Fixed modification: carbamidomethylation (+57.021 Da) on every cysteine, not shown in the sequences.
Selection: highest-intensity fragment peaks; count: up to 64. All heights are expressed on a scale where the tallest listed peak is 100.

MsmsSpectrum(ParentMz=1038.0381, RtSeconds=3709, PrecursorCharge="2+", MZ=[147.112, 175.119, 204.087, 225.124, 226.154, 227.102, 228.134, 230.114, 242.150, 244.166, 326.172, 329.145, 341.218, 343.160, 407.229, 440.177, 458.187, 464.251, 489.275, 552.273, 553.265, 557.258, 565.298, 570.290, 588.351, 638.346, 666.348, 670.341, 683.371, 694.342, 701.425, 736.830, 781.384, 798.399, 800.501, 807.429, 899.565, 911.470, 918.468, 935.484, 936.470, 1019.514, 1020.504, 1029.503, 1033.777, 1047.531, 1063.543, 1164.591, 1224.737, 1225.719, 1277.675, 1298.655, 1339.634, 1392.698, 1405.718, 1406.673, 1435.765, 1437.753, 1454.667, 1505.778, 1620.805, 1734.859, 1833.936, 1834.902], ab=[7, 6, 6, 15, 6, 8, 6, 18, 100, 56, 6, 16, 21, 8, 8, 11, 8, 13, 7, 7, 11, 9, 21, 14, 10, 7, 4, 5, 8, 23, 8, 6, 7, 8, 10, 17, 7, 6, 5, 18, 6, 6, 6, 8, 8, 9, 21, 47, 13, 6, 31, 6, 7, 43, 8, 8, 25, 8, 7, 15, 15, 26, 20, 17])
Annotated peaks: 242.15 (b2); 244.17 (y2); 1164.59 (y10); 1392.70 (y12); 1277.68 (y11); 1734.86 (y15); 694.34 (y6); 565.30 (y5); 341.22 (b3); 1063.54 (y9); 1833.94 (y16); 230.11 (internal-TQ); 935.48 (y8); 807.43 (y7); 329.15 (internal-VND); 1620.81 (y14); 1505.78 (y13); 225.12 (b2-17); 570.29 (b5); 464.25 (y4); 553.27 (b5-17); 407.23 (y3); 798.40 (b7); 683.37 (b6); 458.19 (internal-NDLD); 343.16 (internal-NDL); 147.11 (y1); 552.27 (b5-18); 226.15 (y2-18); 228.13 (internal-QV); 666.35 (b6-17)
Putative IDs:
#1 LQVNDLDLTQQIETGYPK, probability 0.99
Modifications: none; Error: +1.6 ppm; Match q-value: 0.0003; Protein: Uncharacterized protein (PSYICH_LOCUS3281, A0A9P0CEZ3); Location: 1290-1307; Protein's organism: Psylliodes chrysocephalus

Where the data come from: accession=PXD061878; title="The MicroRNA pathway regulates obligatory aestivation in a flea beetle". Organism: Psylliodes chrysocephalus. The sample: material: whole body, adult females (pool of 4). enzyme=trypsin. Data were collected with HCD fragmentation on Q Exactive.